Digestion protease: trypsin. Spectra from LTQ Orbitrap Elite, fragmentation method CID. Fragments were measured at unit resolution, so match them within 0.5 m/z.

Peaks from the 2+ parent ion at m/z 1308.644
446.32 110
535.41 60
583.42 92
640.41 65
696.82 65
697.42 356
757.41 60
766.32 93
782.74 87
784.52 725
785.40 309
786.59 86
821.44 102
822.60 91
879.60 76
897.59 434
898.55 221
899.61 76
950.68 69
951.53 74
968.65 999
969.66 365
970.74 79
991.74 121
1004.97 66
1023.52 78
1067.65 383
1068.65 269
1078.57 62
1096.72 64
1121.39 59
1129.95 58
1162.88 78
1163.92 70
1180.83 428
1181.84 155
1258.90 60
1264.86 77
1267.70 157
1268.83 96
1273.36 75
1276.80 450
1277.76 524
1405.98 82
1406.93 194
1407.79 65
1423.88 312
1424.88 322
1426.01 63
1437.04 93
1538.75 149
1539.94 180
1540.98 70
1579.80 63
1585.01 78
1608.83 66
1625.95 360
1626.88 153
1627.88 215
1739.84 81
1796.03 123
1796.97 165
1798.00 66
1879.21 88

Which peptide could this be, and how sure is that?
[Gln->pyro-Glu]-QVFSTQM[Oxidation]GLSDQDIVALSGGHTLGR [near certain]

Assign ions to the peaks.
446.32 (y4+); 583.42 (y5+); 640.41 (y6+); 697.42 (y7+); 784.52 (y8+); 785.40 (y8+ isotope); 821.44 (b7+); 879.60 (y9-H2O+); 897.59 (y9+); 898.55 (y9+ isotope); 950.68 (y10-H2O+); 951.53 (y10-NH3+); 968.65 (y10+); 969.66 (y10+ isotope); 991.74 (b9+); 1067.65 (y11+); 1068.65 (y11+ isotope); 1078.57 (b10+); 1162.88 (y12-H2O+); 1163.92 (y12-H2O+ isotope); 1180.83 (y12+); 1181.84 (y12+ isotope); 1406.93 (y14-NH3+); 1407.79 (y14-NH3+ isotope); 1423.88 (y14+); 1424.88 (y14+ isotope); 1538.75 (y15+); 1608.83 (y16-NH3+); 1625.95 (y16+); 1626.88 (y16+ isotope); 1796.03 (y18+); 1796.97 (y18+ isotope)

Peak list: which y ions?
y4, y5, y6, y7, y8, y9, y10, y11, y12, y14, y15, y16 and y18.